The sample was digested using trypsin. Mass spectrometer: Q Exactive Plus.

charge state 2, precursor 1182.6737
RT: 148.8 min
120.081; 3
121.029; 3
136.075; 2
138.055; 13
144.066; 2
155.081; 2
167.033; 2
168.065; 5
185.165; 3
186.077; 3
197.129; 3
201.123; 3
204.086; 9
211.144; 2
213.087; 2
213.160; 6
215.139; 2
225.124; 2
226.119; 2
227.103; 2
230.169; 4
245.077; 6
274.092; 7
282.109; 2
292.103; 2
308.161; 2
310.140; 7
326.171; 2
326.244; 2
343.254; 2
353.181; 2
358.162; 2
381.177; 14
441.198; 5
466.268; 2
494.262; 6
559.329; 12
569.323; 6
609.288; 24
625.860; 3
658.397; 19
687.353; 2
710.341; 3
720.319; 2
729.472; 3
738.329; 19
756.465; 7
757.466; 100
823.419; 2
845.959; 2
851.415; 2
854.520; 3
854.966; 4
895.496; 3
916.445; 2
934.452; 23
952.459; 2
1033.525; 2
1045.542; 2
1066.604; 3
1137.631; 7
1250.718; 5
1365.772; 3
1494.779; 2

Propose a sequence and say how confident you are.
[+229.1629]-ITDVVPPDAIDELTVLVLVN
ID confidence: confident

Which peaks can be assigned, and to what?
230.169 whole tag, 310.140 internal-PPD, 326.244 internal-LVL, 343.254 b_1, 358.162 internal-IDE, 381.177 internal-PPDA, 494.262 internal-PPDAI, 559.329 b_3, 609.288 internal-PPDAID, 658.397 b_4, 729.472 a_5, 757.466 b_5, 854.520 b_6, 1066.604 b_8, 1137.631 b_9, 1250.718 b_10, 1494.779 b_12

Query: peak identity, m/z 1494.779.
Identity of m/z 1494.779: b_12 - the first 12 residues (ITDVVPPDAIDE), charge 1+.